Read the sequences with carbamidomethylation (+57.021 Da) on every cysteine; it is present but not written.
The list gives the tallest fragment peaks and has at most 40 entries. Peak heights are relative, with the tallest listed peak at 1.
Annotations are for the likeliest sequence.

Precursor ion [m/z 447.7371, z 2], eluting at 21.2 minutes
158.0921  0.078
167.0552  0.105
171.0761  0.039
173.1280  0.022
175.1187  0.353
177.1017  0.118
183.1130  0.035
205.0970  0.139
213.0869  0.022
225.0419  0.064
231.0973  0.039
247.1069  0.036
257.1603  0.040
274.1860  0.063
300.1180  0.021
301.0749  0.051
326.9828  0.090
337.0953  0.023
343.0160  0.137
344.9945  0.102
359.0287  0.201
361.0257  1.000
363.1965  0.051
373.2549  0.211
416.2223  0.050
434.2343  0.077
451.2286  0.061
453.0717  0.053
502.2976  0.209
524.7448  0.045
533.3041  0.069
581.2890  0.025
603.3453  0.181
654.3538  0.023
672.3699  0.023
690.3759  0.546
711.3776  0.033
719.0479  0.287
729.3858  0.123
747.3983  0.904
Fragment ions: 175.1187 [y1] | 274.1860 [y2] | 373.2549 [y3] | 502.2976 [y4] | 603.3453 [y5] | 690.3759 [y6] | 747.3983 [y7] | 205.0970 [b2] | 158.0921 [y1-NH3] | 257.1603 [y2-NH3] | 672.3699 [y6-H2O] | 729.3858 [y7-H2O] | 177.1017 [a2] | 213.0869 [internal TE-H2O] | 231.0973 [internal TE]
Candidates: {"FGSTEVVR": "99%"}
Modified residues: none | Theoretical neutral mass: 893.4607 Da | Bond coverage: 7 of 7 | Observed mass: 893.460 Da

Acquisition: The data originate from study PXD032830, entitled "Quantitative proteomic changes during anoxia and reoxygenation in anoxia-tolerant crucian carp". The study asks how the proteome of the anoxia-tolerant crucian carp responds to anoxia and reoxygenation. Brain, heart and liver from fish kept in normoxia, five days of anoxia, or five days of anoxia plus one day of reoxygenation (six fish per group) were analysed by label-free proteomics. The sample: organism: Carassius carassius. Peptides were produced with trypsin as the protease. Source instrument: Q Exactive.